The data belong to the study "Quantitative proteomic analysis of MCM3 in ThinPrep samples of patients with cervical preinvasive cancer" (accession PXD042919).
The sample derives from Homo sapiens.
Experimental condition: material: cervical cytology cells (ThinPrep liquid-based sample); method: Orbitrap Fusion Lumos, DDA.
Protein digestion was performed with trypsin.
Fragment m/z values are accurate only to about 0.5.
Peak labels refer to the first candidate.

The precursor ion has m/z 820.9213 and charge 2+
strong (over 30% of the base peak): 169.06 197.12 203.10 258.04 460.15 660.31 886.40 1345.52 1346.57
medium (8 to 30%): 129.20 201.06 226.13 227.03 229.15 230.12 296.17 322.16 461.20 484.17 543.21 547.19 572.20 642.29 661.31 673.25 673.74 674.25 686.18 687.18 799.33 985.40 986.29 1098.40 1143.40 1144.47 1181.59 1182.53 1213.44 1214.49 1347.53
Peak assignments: a2+ = 169.06, b2+ = 197.12, y2+ = 203.10, b3+ = 296.17, y4+ = 460.15, y4+ 13C = 461.20, y5-NH3+ = 572.20, y12++ = 673.25, y6+ = 686.18, y7+ = 799.33, b11+ = 1181.59, y12+ = 1345.52, y12+ 13C = 1346.57
ID: VPVPGYTKLPEPC[Carbamidomethyl]PS (confidence 90%)
Modified residues: carbamidomethylation on C13 | Formula: C75H117N17O22S | Intensity explained: 52% | Bond coverage: 6 of 14 | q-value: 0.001 | From protein: Small proline-rich protein 3 (SPRR3, Q9UBC9) | Residues: 141-155 | Species: Homo sapiens | Neutral mass: 1639.828 Da | Specificity: one end was not made by the enzyme | Order taken from the database: V1-P2, P4-K8, P10-E11, P12-C13, P14-S15